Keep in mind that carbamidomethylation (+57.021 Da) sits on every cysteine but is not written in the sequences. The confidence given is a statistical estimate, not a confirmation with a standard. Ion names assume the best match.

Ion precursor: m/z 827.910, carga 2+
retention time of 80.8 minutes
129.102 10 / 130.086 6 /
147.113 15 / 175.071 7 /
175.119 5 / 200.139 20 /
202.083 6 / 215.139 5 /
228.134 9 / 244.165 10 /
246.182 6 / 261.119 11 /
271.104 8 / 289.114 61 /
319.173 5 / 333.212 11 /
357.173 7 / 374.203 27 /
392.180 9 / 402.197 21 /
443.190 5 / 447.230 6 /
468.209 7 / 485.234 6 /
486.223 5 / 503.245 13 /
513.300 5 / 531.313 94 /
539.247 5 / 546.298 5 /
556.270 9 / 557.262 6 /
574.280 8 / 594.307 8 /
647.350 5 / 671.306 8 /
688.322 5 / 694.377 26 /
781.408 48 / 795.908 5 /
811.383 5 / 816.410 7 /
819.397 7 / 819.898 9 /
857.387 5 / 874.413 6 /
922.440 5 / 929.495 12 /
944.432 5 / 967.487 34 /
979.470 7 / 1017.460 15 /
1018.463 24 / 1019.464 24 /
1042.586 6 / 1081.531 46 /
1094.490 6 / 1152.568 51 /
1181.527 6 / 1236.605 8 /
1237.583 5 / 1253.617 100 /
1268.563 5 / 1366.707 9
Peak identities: 147.11 y1 | 246.18 y2 | 333.21 y3 | 531.31 y5 | 694.38 y6 | 781.41 y7 | 967.49 y8 | 1081.53 y9 | 1152.57 y10 | 1253.62 y11 | 1366.71 y12 | 175.07 b2 | 289.11 b3 | 402.20 b4 | 503.25 b5 | 574.28 b6 | 688.32 b7 | 874.41 b8 | 129.10 y1-18 | 130.09 y1-17 | 513.30 y5-18 | 271.10 b3-18 | 485.23 b5-18 | 486.22 b5-17 | 556.27 b6-18 | 261.12 a3 | 374.20 a4 | 819.40 precursor-17(2+) | 200.14 internal NI-28 | 202.08 internal SN | 215.14 internal IT | 228.13 internal NI | 819.90 precursor-17(2+) M+1
Call: SSNITANWSYPTSVK (almost certain, 99%)
Calculated mass: 1653.7999 Da
Bond coverage: 12 of 14
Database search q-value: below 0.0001
Neutral mass: 1653.805 Da
Residues whose order the peaks leave open: P11-T12

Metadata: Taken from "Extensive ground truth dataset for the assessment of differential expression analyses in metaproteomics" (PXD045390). The enzyme used for digestion was trypsin. The instrument was Orbitrap Exploris 480, and the fragmentation method was HCD.